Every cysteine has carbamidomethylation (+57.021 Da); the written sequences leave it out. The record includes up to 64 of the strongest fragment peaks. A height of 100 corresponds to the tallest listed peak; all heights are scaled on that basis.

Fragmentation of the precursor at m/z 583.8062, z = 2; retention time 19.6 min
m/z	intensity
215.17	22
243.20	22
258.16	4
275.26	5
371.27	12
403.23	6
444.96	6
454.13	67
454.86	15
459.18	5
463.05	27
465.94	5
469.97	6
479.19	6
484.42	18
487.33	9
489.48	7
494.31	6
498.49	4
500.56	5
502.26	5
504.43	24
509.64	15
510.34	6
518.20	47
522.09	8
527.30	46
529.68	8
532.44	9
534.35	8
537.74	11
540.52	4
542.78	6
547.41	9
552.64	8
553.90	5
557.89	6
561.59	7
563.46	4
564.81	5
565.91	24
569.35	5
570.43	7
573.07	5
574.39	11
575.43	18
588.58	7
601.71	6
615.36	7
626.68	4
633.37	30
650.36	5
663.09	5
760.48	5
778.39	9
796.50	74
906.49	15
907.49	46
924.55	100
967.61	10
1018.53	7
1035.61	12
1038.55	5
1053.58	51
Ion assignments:
y2+ 275.26
y3+ 403.23
y4+ 504.43
y5+ 633.37
y6+ 796.50
y7+ 924.55
y7++ 463.05
y8+ 1053.58
y8++ 527.30
b2+ 243.20
b3+ 371.27
b4+ 534.35
y2-NH3+ 258.16
y4-NH3+ 487.33
y5-H2O+ 615.36
y6-H2O+ 778.39
y7-H2O+ 906.49
y7-NH3+ 907.49
y8-H2O+ 1035.61
a2+ 215.17
Top hit: IEQYETQKK
ID confidence: high, 99%
PTMs: none | Error: -0.0 ppm | Matched intensity: 55% | Bond coverage: 7 of 8 | Precursor neutral mass: 1165.598 Da

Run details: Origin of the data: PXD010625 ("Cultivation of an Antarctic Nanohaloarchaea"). Conditions of this sample: run type: fraction series; organism: Candidatus Nanohaloarchaeum antarcticus with Halorubrum lacusprofundi (enrichment co-culture); material: cells (whole cell protein extract); extract: SDS-PAGE gel slice, in-gel trypsin digest; fraction: gel slice 175-315 kDa. Digest: trypsin. The experiment used Orbitrap Fusion Lumos as its mass spectrometer. Fragment tolerance: 0.5 m/z.